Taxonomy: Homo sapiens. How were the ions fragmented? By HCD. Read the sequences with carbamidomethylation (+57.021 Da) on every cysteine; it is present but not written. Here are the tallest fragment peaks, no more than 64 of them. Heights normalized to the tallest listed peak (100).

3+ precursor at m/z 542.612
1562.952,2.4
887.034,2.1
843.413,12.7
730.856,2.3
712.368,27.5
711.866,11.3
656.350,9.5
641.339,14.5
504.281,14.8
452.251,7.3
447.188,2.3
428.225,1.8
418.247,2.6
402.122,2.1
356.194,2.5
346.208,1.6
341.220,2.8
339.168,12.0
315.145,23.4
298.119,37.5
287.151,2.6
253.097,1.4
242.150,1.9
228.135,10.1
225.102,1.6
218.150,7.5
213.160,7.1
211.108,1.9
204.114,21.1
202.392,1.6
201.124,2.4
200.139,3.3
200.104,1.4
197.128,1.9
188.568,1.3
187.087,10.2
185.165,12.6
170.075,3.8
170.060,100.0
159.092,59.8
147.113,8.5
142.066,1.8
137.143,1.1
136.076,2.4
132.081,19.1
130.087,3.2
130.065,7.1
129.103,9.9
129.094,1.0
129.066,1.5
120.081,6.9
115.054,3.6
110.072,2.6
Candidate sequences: {"WQLNLQMAHSAQAK": 0.99}
Mods: none
Molecular formula: C71H112N22O20S
Calculated monoisotopic mass: 1624.8144 Da
Source protein: COMM domain-containing protein 10 (COMMD10, Q9Y6G5)
Protein positions: 139-152
Taxon: Homo sapiens
Order not shown by the fragments: W1-Q2, N4-Q6, S10-A11
Annotated peaks: 147.113 (y1+ +K) | 218.150 (y2+ +A) | 346.208 (y3+ +Q) | 504.281 (y5+ +SA) | 641.339 (y6+ +H) | 712.368 (y7+ +A) | 843.413 (y8+ +M) | 656.350 (y12++) | 315.145 (b2+ +WQ) | 428.225 (b3+ +L) | 129.103 (y1-H2O+) | 130.087 (y1-NH3+) | 200.139 (y2-H2O+) | 201.124 (y2-NH3+) | 711.866 (y13-NH3++) | 298.119 (b2-NH3+) | 287.151 (a2+) | 200.104 (internal AQ) | 228.135 (internal LN) | 242.150 (internal QL) | 341.220 (internal LNL) | 356.194 (internal QLN) | 110.072 (imm. H) | 159.092 (imm. W)